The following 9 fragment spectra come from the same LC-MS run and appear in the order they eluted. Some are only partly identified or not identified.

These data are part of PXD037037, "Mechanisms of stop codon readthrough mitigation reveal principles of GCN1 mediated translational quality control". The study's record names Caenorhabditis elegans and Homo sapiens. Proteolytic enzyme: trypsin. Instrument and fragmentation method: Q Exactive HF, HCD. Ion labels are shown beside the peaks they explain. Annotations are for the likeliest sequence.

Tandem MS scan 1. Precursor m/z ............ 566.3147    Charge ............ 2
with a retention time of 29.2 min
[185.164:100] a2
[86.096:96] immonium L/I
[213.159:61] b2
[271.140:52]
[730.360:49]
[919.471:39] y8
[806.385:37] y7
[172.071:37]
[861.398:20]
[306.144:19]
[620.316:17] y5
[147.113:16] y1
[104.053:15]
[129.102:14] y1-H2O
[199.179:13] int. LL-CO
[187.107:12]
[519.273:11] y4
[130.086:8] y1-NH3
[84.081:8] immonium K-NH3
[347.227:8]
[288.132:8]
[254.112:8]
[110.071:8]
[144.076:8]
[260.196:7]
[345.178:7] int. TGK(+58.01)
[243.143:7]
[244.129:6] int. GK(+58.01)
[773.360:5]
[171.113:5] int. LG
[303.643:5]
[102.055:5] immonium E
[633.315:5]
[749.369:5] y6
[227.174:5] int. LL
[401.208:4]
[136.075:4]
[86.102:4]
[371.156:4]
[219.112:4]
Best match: VLLGETGK(+58.01)EK (70%); another sequence or form (30%)
Measured neutral mass: 1130.615 Da

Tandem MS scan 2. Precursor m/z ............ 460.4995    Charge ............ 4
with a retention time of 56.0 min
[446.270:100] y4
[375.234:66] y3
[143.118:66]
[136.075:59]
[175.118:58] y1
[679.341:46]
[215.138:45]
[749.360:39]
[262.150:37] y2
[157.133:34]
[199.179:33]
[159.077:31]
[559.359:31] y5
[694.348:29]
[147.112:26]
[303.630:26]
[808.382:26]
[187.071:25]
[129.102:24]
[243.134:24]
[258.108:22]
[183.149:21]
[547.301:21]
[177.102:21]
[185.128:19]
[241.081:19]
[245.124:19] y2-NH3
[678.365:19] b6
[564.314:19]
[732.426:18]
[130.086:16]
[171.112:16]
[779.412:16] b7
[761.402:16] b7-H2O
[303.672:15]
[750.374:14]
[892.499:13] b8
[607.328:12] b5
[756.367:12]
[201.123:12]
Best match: LREHAATLEEELALSR selected as M+1 (99%)
Modifications: none
Taxon: Homo sapiens
Measured neutral mass: 1837.969 Da (M+1 peak)
Order taken from the database: L1-A5

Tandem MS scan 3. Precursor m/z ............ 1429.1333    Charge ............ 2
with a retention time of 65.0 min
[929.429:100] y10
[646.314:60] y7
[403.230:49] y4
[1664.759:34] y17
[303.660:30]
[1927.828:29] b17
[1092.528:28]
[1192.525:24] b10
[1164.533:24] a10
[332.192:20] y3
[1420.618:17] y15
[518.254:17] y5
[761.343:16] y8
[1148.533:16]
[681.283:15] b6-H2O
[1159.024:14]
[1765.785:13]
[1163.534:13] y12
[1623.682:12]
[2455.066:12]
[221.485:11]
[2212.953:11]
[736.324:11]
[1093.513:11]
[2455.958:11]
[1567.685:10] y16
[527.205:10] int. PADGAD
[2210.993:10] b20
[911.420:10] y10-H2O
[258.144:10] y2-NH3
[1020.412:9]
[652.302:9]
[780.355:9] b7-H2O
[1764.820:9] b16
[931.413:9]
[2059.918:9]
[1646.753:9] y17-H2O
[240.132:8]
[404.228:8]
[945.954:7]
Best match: VYYDGTVEQHPFGEAAYPADGADAGQK selected as M+1 (65%); VYYDGTVEQ(+0.98)HPFGEAAYPADGADAGQK (25%)
Deamidation and a 13C precursor both add about 1 Da.
Taxon: Homo sapiens
Measured neutral mass: 2856.252 Da (M+1 peak)

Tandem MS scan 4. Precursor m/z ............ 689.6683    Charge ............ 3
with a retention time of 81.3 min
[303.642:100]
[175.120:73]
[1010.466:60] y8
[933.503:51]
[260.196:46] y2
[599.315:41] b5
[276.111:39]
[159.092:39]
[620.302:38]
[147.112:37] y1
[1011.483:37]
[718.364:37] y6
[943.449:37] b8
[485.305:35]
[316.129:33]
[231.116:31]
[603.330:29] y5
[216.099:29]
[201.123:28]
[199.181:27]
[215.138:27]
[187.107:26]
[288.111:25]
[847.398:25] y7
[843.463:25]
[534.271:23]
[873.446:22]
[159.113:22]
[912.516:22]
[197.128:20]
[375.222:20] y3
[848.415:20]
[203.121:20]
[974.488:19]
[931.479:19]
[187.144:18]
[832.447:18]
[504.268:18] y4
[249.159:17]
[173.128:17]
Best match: KQENVSQEIYEDVEDLK selected as M+1 (99%)
Modifications: none
Taxon: Homo sapiens
Measured neutral mass: 2065.983 Da (M+1 peak)
Order taken from the database: K1-V5, S6-E8

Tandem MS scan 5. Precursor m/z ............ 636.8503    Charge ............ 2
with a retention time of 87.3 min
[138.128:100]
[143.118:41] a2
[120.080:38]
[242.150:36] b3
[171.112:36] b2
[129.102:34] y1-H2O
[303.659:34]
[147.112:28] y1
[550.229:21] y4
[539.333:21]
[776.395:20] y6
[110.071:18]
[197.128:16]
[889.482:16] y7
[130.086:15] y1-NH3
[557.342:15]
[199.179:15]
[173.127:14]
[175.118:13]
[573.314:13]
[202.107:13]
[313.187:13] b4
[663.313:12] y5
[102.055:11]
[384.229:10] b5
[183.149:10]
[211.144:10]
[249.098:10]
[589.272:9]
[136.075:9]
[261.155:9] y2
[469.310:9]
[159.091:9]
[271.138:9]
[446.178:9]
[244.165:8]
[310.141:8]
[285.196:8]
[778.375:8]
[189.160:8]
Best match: GLAAALLLC(+57.02)Q(+0.98)NK (80%); GLAAALLLC(+57.02)QN(+0.98)K (15%)
These differ only in where the modification sits.
Taxon: Homo sapiens
Measured neutral mass: 1271.686 Da

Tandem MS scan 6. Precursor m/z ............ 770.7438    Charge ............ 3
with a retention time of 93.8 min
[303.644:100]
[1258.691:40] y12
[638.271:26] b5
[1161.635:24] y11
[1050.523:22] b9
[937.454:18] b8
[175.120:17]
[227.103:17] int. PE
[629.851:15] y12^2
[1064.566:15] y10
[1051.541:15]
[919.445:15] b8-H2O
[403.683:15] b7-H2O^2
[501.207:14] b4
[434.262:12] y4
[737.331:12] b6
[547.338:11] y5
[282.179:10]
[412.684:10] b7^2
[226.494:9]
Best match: HSFEHVSLIPPETSTVLSSLK selected as M+2 (99%)
Modifications: none
Taxon: Homo sapiens
Measured neutral mass: 2309.210 Da (M+2 peak)
Order taken from the database: H1-E4, E12-V16, S18-K21

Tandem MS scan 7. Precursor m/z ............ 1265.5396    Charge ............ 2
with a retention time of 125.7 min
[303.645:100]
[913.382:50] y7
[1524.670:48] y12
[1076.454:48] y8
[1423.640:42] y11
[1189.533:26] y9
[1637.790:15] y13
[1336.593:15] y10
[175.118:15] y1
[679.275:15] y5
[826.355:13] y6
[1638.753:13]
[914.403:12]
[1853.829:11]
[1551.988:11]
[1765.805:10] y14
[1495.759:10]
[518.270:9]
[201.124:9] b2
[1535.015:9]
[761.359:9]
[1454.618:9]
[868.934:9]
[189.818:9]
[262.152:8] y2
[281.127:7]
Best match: SLDDSC(+57.02)SQLTSFLYSFC(+57.02)QQ(+0.98)SR (55%); SLDDSC(+57.02)SQLTSFLYSFC(+57.02)Q(+0.98)QSR (40%)
These differ only in where the modification sits.
Taxon: Homo sapiens
Measured neutral mass: 2529.065 Da

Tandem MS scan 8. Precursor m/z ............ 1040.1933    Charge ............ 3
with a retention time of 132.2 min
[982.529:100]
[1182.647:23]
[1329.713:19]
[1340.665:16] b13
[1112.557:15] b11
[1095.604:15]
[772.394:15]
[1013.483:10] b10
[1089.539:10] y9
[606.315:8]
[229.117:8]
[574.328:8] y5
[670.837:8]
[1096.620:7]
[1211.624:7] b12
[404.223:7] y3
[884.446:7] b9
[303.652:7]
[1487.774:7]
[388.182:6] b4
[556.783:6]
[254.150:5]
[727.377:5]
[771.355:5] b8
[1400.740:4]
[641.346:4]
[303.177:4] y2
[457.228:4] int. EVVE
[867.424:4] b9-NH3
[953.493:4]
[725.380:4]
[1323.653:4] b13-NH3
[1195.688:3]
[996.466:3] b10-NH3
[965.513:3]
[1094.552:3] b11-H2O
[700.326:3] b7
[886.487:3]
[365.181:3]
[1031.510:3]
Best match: VSNSPSQAIEVVELASAFSLP(+15.99)IC(+57.02)EGLTQR (40%); another sequence or form (60%)
Measured neutral mass: 3117.558 Da

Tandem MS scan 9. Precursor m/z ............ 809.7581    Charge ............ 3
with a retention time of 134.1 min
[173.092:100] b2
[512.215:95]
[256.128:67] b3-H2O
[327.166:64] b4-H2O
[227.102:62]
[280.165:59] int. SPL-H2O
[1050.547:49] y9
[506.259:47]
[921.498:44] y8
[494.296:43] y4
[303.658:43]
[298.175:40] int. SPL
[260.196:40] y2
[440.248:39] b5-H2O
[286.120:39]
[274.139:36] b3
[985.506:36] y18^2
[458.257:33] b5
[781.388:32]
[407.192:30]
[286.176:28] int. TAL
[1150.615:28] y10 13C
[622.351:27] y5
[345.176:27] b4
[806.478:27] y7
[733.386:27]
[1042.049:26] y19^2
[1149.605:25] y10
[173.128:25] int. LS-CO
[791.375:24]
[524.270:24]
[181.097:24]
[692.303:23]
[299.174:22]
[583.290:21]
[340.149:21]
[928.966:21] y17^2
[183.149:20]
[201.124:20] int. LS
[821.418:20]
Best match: TATALLESPLSATVEDALQSFLK with a sodium ion in place of a proton (+21.982 Da) (unlocalised) (90%)
Taxon: Homo sapiens
Measured neutral mass: 2426.252 Da